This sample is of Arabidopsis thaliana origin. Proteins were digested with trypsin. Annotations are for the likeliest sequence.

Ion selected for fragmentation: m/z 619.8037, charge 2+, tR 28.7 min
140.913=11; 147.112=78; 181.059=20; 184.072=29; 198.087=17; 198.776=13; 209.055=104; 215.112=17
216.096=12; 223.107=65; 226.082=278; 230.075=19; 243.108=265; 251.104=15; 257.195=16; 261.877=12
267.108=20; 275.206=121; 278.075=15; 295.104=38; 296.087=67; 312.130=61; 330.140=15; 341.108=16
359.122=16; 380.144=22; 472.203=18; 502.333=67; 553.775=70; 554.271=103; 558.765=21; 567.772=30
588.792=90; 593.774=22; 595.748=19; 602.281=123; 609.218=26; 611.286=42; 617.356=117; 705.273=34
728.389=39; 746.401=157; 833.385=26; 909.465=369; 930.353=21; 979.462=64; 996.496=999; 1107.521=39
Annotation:
147.112 y1
198.087 QS-H2O internal
215.112 a2
216.096 QS internal
223.107 SY-CO internal
226.082 b2-NH3
230.075 DN internal
243.108 b2
251.104 SY internal
257.195 y2-H2O
275.206 y2
312.130 b3-H2O
330.140 b3
380.144 SYE internal
472.203 EDNI internal
502.333 y4
553.775 y9-H2O^2
554.271 y9-NH3^2
611.286 prec-NH3^2
617.356 y5
728.389 y6-H2O
746.401 y6
909.465 y7
979.462 y8-NH3
996.496 y8
1107.521 y9-NH3
Proposed sequence: NQSYEDNIKK (99%)
Modified residues: none
Molecular formula: C52H83N15O20
Calculated mass: 1237.5939 Da
Matched intensity: 80%
Bond coverage: 7 of 9
Neutral mass: 1237.593 Da
Residues whose order the peaks leave open: N1-Q2, N7-I8